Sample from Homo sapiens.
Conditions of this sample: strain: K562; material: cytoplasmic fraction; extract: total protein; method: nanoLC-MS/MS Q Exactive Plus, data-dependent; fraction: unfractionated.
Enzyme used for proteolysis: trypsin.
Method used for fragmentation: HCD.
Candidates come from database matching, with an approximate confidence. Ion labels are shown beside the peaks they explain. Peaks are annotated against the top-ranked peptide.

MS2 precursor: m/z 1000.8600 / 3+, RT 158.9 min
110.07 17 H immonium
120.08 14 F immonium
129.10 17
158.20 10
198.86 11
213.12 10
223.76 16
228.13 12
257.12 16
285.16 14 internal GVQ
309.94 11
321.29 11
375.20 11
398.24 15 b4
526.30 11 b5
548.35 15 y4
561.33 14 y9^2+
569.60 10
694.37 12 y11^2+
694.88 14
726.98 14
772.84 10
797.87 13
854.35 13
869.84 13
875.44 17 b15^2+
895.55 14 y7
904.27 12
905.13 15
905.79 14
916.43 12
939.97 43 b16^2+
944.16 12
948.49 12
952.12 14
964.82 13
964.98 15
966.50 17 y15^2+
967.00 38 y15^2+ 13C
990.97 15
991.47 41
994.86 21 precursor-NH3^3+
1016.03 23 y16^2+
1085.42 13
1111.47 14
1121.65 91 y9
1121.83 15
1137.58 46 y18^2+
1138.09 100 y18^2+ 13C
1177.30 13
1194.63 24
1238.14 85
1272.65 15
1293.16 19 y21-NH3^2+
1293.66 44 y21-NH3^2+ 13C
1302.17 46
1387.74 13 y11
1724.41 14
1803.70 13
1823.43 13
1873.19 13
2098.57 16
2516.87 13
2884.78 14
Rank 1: LGVQQSLGWVHYMIHEPEPHILLFR with an M+1 precursor [0.90]
Bonds covered: 10 of 24